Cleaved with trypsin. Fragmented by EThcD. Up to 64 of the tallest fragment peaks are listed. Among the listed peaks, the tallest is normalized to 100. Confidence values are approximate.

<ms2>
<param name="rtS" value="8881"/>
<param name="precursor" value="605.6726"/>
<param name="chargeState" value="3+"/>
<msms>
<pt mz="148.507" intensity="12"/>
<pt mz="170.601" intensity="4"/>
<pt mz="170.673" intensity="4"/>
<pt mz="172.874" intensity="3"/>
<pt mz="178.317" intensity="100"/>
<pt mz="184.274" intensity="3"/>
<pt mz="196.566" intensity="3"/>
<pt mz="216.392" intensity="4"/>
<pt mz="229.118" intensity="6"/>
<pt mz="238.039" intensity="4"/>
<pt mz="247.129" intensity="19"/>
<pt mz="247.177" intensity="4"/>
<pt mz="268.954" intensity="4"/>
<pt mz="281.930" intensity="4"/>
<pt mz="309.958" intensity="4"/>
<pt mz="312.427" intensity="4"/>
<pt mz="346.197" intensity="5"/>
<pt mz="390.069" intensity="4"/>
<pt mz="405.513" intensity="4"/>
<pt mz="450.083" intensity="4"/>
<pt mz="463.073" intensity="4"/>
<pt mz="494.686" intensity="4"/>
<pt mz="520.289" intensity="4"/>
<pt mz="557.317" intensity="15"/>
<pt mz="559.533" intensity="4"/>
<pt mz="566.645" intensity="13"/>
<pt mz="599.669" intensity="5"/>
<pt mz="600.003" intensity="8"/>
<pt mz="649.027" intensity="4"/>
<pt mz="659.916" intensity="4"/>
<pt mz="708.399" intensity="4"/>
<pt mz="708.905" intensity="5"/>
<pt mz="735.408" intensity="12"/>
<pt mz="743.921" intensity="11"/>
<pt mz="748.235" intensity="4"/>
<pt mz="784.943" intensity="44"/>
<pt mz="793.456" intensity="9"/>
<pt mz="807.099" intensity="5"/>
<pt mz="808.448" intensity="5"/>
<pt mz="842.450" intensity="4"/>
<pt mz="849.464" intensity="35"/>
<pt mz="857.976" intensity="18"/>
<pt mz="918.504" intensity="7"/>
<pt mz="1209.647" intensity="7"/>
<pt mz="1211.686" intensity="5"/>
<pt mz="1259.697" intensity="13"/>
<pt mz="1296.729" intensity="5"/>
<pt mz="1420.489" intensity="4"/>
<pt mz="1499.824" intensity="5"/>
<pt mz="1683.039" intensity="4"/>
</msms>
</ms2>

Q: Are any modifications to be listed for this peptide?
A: No, nothing to report.

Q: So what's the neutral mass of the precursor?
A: 1813.996 Da. Working: subtract the proton mass 1.00728 from the m/z, then multiply by 3.

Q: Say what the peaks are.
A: {"247.129": "y2 +EV", "346.197": "y3 +V", "557.317": "z5", "1296.729": "z12", "735.408": "b13(2+)", "784.943": "b14(2+) +V", "849.464": "b15(2+) +E", "247.177": "c2 +TK", "520.289": "c4 +SW", "918.504": "c8", "1259.697": "c11 +VLE", "708.399": "c12(2+) +R", "743.921": "c13(2+) +A", "793.456": "c14(2+) +V", "857.976": "c15(2+) +E", "229.118": "y2-H2O", "599.669": "precursor-H2O(3+)", "600.003": "precursor-H2O(3+)+i", "708.905": "c12(2+)+i"}

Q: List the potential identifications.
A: TKSWALVDVLERAVEV
Confidence: very high, 99%

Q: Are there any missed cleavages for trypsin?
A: n = 2; after K2 and R12.

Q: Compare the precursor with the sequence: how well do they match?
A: A theoretical m/z of 605.6719 puts the error at +1.2 ppm.

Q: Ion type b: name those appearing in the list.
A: b13, b14 and b15.

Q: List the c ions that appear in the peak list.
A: c2, c4, c8, c11, c12, c13, c14 and c15.